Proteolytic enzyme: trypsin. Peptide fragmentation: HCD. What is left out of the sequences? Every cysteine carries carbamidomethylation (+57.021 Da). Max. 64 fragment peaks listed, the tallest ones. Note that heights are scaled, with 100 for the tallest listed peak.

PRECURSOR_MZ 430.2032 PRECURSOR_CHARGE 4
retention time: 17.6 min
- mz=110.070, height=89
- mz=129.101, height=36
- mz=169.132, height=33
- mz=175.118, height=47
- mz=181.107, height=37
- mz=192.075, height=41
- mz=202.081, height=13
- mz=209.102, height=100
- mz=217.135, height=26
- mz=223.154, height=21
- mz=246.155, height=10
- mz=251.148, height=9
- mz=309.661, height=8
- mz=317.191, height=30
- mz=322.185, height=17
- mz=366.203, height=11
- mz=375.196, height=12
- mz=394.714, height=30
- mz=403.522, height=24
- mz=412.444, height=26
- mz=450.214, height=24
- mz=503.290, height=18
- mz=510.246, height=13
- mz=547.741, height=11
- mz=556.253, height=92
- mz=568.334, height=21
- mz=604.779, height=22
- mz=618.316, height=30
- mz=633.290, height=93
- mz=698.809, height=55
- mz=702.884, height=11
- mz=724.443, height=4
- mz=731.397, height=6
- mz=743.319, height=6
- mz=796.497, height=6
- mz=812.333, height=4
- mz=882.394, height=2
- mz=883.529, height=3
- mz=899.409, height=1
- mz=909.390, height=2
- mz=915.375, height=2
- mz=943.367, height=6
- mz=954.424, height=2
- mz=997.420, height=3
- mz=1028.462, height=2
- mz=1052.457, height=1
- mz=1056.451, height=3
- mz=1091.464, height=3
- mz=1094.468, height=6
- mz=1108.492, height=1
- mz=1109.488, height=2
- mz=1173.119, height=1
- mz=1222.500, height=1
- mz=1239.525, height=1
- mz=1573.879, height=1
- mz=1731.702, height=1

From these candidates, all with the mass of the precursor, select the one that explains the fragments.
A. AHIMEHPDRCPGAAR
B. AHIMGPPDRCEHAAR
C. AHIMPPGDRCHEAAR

The answer is B. For the b and y ions, the match counts are 7 for A, 13 for B and 10 for C.

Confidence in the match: 0.99
Peak labels: 209.10 is b2 | 633.29 is y11 2+ | 556.25 is y9 2+ | 110.07 is imm. H | 698.81 is y12 2+ | 175.12 is y1 | 181.11 is a2 | 317.19 is y3 | 412.44 is y14 4+ | 450.21 is y7 2+ | 403.52 is y10 3+ | 604.78 is y10 2+ | 223.15 is internal HI-CO | 322.19 is b3 | 510.25 is b5 | 547.74 is y9-NH3 2+ | 246.16 is y2 | 251.15 is internal HI | 743.32 is y6 | 1094.47 is y9-NH3 | 997.42 is y8-NH3 | 882.39 is y7-NH3